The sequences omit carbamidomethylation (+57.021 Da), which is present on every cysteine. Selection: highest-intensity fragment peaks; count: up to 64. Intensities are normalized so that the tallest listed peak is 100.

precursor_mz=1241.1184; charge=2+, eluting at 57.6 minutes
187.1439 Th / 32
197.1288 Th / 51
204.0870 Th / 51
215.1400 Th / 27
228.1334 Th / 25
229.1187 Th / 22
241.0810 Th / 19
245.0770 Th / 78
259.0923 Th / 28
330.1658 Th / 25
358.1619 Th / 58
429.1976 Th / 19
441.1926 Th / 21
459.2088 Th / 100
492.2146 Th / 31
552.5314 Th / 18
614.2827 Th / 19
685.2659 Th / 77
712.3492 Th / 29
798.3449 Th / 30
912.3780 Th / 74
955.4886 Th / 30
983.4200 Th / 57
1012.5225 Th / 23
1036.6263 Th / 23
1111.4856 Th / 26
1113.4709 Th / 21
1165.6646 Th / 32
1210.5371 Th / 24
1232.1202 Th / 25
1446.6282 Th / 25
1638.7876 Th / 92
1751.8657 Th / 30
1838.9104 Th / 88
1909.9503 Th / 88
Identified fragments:
1036.63: y8
1165.66: y9
1638.79: y13
1751.87: y14
1838.91: y15
1909.95: y16
955.49: y16 2+
215.14: b2
330.17: b3
459.21: b4
197.13: b2-H2O
441.19: b4-H2O
712.35: b7-H2O
187.14: a2
1232.12: parent-H2O 2+
229.12: ID internal
245.08: DE internal
358.16: IDE internal
429.20: DEIA internal
Best match: TIDEIASIDENDESLRLYKEK (fairly confident)
Molecular formula: C106H173N27O41
Precursor error: -2.4 ppm
Matched intensity: 61%
Backbone bonds with an ion: 9 of 20
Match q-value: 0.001
From protein: Uncharacterized protein (DPMN_025020, A0A9D4LSH6)
Location: 26-46
Order not shown by the fragments: T1-I2, D9-D12, S14-K21

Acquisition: Biological source: Dreissena polymorpha. The peptides result from digestion with trypsin. Acquisition instrument: Q Exactive HF.